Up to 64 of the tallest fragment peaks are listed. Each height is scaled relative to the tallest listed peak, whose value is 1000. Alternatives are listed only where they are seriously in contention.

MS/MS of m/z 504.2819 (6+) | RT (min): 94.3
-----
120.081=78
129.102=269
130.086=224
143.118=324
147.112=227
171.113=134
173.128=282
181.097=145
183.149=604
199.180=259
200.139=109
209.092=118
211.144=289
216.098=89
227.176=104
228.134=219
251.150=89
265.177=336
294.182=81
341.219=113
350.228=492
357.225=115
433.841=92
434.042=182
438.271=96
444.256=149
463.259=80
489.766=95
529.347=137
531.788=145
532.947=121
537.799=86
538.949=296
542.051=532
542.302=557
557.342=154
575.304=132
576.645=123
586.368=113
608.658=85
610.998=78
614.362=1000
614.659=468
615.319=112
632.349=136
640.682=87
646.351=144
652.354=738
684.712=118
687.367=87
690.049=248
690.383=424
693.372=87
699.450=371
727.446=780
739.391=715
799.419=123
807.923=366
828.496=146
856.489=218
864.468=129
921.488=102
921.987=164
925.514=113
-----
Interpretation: SLRSIGLEPLLNLHSQLSHTVRAYSTK
Est. probability: 99%
Mods: none; Monoisotopic mass: 3019.6567 Da; Intensity explained: 74%; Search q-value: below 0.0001; Protein: ATPase family AAA domain-containing protein 2-like isoform X1 (LOC113497829, A0A7E5VYJ1); Location: 1245-1271; Precursor neutral mass: 3019.648 Da; Residues the ladder does not order: S1-R3, S15-L17, T20-T26
Peak identities:
-----
120.081=78 = ?
129.102=269 = y1-H2O
130.086=224 = y1-NH3
143.118=324 = int IG-CO
147.112=227 = y1
171.113=134 = int IG
173.128=282 = a2
181.097=145 = ?
183.149=604 = int PL-CO
199.180=259 = int LL-CO
200.139=109 = int LN-CO
209.092=118 = ?
211.144=289 = int PL
216.098=89 = int SQ
227.176=104 = int LL
228.134=219 = int LN
251.150=89 = int LH
265.177=336 = ?
294.182=81 = ?
341.219=113 = int LLN
350.228=492 = ?
357.225=115 = b3
433.841=92 = ?
434.042=182 = ?
438.271=96 = int PLLN
444.256=149 = b4
463.259=80 = y8²⁺
489.766=95 = ?
529.347=137 = a5
531.788=145 = y9²⁺
532.947=121 = ?
537.799=86 = ?
538.949=296 = y14³⁺
542.051=532 = ?
542.302=557 = ?
557.342=154 = b5
575.304=132 = y10²⁺
576.645=123 = y15³⁺
586.368=113 = a6
608.658=85 = ?
610.998=78 = ?
614.362=1000 = b6
614.659=468 = y16³⁺
615.319=112 = ?
632.349=136 = ?
640.682=87 = ?
646.351=144 = ?
652.354=738 = y17³⁺
684.712=118 = ?
687.367=87 = y12-NH3²⁺
690.049=248 = y18³⁺
690.383=424 = y18³⁺ M+1
693.372=87 = ?
699.450=371 = a7
727.446=780 = b7
739.391=715 = y13²⁺
799.419=123 = ?
807.923=366 = y14²⁺
828.496=146 = a8
856.489=218 = b8
864.468=129 = y15²⁺
921.488=102 = y16²⁺
921.987=164 = y16²⁺ M+1
925.514=113 = y8
-----

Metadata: Sample organism: Trichoplusia ni. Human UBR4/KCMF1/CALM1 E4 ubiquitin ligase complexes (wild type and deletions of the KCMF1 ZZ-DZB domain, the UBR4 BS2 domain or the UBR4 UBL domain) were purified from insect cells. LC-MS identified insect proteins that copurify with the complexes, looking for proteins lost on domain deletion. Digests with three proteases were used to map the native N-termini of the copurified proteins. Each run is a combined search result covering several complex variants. The sample: strain: High Five cells; material: purified recombinant human UBR4/KCMF1/CALM1 complex with copurified insect proteins; extract: HisTrap affinity and size-exclusion purification. Enzyme: trypsin. Acquisition details: instrument Orbitrap Exploris 480, fragmentation HCD.